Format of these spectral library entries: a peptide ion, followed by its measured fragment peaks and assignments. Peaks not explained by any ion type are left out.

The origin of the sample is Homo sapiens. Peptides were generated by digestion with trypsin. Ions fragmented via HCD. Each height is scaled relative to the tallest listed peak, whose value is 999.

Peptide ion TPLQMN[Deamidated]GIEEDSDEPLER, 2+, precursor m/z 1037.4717
1) x:171.113 int:372 ann:a2
2) x:175.119 int:274 ann:y1
3) x:183.149 int:180 ann:internal PL-CO
4) x:199.108 int:423 ann:b2
5) x:211.144 int:154 ann:internal PL
6) x:242.150 int:206 ann:internal LQ
7) x:294.181 int:277 ann:b3-H2O
8) x:304.163 int:36 ann:y2
9) x:312.192 int:375 ann:b3
10) x:339.203 int:502 ann:internal PLQ
11) x:412.256 int:108 ann:a4
12) x:422.241 int:54 ann:b4-H2O
13) x:423.224 int:46 ann:b4-NH3
14) x:440.251 int:684 ann:b4
15) x:470.245 int:81 ann:internal PLQM
16) x:497.271 int:139 ann:y4-NH3
17) x:514.299 int:750 ann:y4
18) x:543.298 int:45 ann:a5
19) x:553.282 int:91 ann:b5-H2O
20) x:571.292 int:158 ann:b5
21) x:585.272 int:69 ann:internal PLQMN[Deamidated]
22) x:625.332 int:78 ann:y5-H2O
23) x:643.342 int:699 ann:y5
24) x:686.322 int:92 ann:b6
25) x:743.339 int:51 ann:b7
26) x:758.370 int:72 ann:y6
27) x:845.401 int:431 ann:y7
28) x:856.426 int:43 ann:b8
29) x:872.872 int:110 ann:y15-H2O++
30) x:960.430 int:223 ann:y8
31) x:1089.470 int:299 ann:y9
32) x:1200.506 int:45 ann:y10-H2O
33) x:1218.515 int:470 ann:y10
34) x:1331.596 int:160 ann:y11
35) x:1370.606 int:42 ann:y12-H2O
36) x:1388.619 int:864 ann:y12
37) x:1485.623 int:102 ann:y13-H2O
38) x:1486.619 int:132 ann:y13-NH3
39) x:1503.646 int:999 ann:y13
40) x:1616.672 int:62 ann:y14-H2O
41) x:1634.687 int:654 ann:y14
42) x:1744.739 int:40 ann:y15-H2O
43) x:1745.719 int:225 ann:y15-NH3
44) x:1762.750 int:141 ann:y15
45) x:1875.824 int:128 ann:y16
Confidence: 99%

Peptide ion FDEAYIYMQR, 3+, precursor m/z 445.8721
1) x:101.071 int:20 ann:Q immonium
2) x:102.055 int:49 ann:E immonium
3) x:104.053 int:102 ann:M immonium
4) x:120.081 int:315 ann:F immonium
5) x:136.075 int:999 ann:Y immonium
6) x:158.092 int:31 ann:y1-NH3
7) x:175.119 int:203 ann:y1
8) x:201.086 int:73 ann:internal EA
9) x:217.079 int:24 ann:internal DE-CO
10) x:217.612 int:25 ann:y3++
11) x:235.107 int:94 ann:a2
12) x:245.074 int:90 ann:internal DE
13) x:260.106 int:32 ann:internal MQ
14) x:263.102 int:174 ann:b2
15) x:286.150 int:102 ann:y2-NH3
16) x:299.143 int:59 ann:y4++
17) x:303.177 int:247 ann:y2
18) x:316.113 int:222 ann:internal DEA
19) x:364.148 int:36 ann:a3
20) x:392.144 int:113 ann:b3
21) x:434.217 int:519 ann:y3
22) x:463.181 int:179 ann:b4
23) x:479.177 int:53 ann:internal DEAY
24) x:580.249 int:52 ann:y4-NH3
25) x:597.280 int:752 ann:y4
26) x:626.244 int:65 ann:b5
27) x:710.364 int:68 ann:y5
Confidence: 99%

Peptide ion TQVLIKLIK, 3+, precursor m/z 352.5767
1) x:129.103 int:999 ann:y1-H2O
2) x:130.087 int:344 ann:y1-NH3
3) x:147.113 int:527 ann:y1
4) x:185.165 int:397 ann:internal VL-CO
5) x:199.181 int:275 ann:internal LI-CO
6) x:200.140 int:216 ann:internal QV-CO
7) x:212.104 int:102 ann:b2-H2O
8) x:213.160 int:202 ann:internal VL
9) x:227.176 int:122 ann:internal LI
10) x:228.135 int:79 ann:internal QV
11) x:230.114 int:444 ann:b2
12) x:242.187 int:233 ann:y2-H2O
13) x:242.678 int:58 ann:y4-NH3++
14) x:251.192 int:55 ann:y4++
15) x:260.198 int:387 ann:y2
16) x:307.734 int:75 ann:y5++
17) x:311.172 int:68 ann:b3-H2O
18) x:329.183 int:260 ann:b3
19) x:355.271 int:266 ann:y3-H2O
20) x:364.276 int:309 ann:y6++
21) x:373.282 int:390 ann:y3
22) x:413.810 int:278 ann:y7++
23) x:442.268 int:77 ann:b4
24) x:468.355 int:235 ann:internal LIKL
25) x:469.327 int:782 ann:y8-NH3++
26) x:483.367 int:83 ann:y4-H2O
27) x:501.378 int:602 ann:y4
28) x:614.462 int:714 ann:y5
29) x:727.545 int:544 ann:y6
Confidence: 99%

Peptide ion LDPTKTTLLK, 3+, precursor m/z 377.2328
1) x:129.102 int:999 ann:y1-H2O
2) x:130.086 int:309 ann:y1-NH3
3) x:147.113 int:362 ann:y1
4) x:187.144 int:75 ann:y3++
5) x:201.123 int:652 ann:a2
6) x:229.118 int:375 ann:b2
7) x:260.196 int:132 ann:y2
8) x:327.203 int:72 ann:internal PTK
9) x:451.290 int:239 ann:y8++
10) x:474.325 int:154 ann:y4
11) x:575.380 int:141 ann:y5
12) x:703.474 int:155 ann:y6
13) x:804.521 int:181 ann:y7
Confidence: 99%

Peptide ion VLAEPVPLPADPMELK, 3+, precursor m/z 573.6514
1) x:102.055 int:130 ann:E immonium
2) x:129.102 int:181 ann:y1-H2O
3) x:130.086 int:79 ann:y1-NH3
4) x:147.112 int:176 ann:y1
5) x:185.164 int:408 ann:a2
6) x:213.159 int:259 ann:b2
7) x:260.197 int:139 ann:y2
8) x:284.123 int:238 ann:internal PAD
9) x:284.197 int:142 ann:b3
10) x:298.138 int:237 ann:internal AEP
11) x:310.210 int:102 ann:internal VPL
12) x:314.170 int:86 ann:internal LAE
13) x:358.140 int:219 ann:internal PME
14) x:397.207 int:88 ann:internal AEPV
15) x:413.238 int:276 ann:b4
16) x:450.727 int:779 ann:y8++
17) x:471.225 int:144 ann:internal PMEL
18) x:510.291 int:245 ann:b5
19) x:609.359 int:760 ann:b6
20) x:617.331 int:980 ann:y5
21) x:641.257 int:179 ann:internal PADPME
22) x:732.363 int:222 ann:y6
23) x:803.390 int:205 ann:y7
24) x:900.447 int:999 ann:y8
25) x:1110.587 int:200 ann:y10
Confidence: 99%